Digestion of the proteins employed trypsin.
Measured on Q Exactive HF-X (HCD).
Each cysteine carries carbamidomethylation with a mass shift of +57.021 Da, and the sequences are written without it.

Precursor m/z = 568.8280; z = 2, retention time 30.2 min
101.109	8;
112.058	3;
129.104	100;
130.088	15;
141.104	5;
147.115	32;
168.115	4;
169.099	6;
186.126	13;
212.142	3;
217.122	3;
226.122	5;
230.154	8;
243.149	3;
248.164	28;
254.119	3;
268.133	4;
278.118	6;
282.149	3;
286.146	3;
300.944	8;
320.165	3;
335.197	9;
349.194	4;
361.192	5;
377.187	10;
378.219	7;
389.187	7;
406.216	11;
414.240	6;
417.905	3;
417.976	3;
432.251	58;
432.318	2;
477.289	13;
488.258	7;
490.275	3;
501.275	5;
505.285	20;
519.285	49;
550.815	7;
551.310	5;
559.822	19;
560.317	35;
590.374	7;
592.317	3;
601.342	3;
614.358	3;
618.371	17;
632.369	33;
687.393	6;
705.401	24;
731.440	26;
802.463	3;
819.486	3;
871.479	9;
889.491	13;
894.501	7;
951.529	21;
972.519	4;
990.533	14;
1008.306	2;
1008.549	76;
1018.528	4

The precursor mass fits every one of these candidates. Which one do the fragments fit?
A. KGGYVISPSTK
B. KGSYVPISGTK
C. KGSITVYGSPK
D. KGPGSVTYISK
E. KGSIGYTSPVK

Choice A (KGGYVISPSTK).

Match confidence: 0.99
Ion assignments:
ion	m/z
y1-H2O	129.104
y10	1008.549
y4	432.251
y5	519.285
prec-NH3²⁺	560.317
y6	632.369
y1	147.115
y2	248.164
y7	731.440
b7	705.401
y9	951.529
b5	505.285
prec-H2O²⁺	559.822
b6	618.371
y1-NH3	130.088
b10	990.533
b2	186.126
b9	889.491
a5	477.289
b4	406.216
int GGYV	377.187
y3	335.197
b9-H2O	871.479
a1	101.109
y2-H2O	230.154
y8	894.501
a4	378.219
b5-NH3	488.258
b4-NH3	389.187
a6	590.374
b7-H2O	687.393
y4-H2O	414.240
b2-NH3	169.099
int GGY	278.118
y5-H2O	501.275
b3-NH3	226.122
b2-H2O	168.115
int PST-H2O	268.133
y6-H2O	614.358
b3	243.149
int GYV	320.165
int PST	286.146
b6-NH3	601.342
b8	802.463